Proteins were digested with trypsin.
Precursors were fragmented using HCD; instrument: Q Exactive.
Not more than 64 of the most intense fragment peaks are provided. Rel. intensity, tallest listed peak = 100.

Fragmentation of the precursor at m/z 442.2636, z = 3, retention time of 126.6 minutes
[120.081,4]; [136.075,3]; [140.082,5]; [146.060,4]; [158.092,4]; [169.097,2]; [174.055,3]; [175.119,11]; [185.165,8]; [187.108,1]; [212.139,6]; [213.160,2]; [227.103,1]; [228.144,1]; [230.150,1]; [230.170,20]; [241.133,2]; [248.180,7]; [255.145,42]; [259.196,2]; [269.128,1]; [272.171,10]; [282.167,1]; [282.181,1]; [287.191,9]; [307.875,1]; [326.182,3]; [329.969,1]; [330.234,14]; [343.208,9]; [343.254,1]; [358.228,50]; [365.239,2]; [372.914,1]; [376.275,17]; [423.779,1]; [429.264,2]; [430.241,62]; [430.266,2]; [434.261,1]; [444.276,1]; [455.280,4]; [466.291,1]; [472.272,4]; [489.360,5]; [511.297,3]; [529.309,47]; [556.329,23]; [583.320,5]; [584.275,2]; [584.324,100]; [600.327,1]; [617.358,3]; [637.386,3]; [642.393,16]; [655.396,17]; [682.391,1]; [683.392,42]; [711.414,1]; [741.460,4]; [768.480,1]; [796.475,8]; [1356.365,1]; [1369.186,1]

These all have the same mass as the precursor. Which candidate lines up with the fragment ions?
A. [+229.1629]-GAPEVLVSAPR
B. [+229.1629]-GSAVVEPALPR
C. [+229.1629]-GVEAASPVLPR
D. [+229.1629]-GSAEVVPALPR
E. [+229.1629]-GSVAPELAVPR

(A)
Tally of matched b and y ions: 13 for A, 4 for B, 3 for C, 3 for D and 3 for E.

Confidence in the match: 99%
Marked peaks: 158.092 -> y1-NH3 | 169.097 -> int AP | 175.119 -> y1 | 185.165 -> int VL-CO | 187.108 -> int VS | 213.160 -> int VL | 227.103 -> int PE | 230.170 -> tag ion | 255.145 -> y2-NH3 | 259.196 -> a1 | 272.171 -> y2 | 287.191 -> b1 | 326.182 -> y3-NH3 | 330.234 -> a2 | 343.208 -> y3 | 358.228 -> b2 | 430.241 -> y4 | 455.280 -> b3 | 511.297 -> y5-H2O | 529.309 -> y5 | 556.329 -> a4 | 584.324 -> b4 | 642.393 -> y6 | 655.396 -> a5 | 683.392 -> b5 | 741.460 -> y7 | 768.480 -> a6 | 796.475 -> b6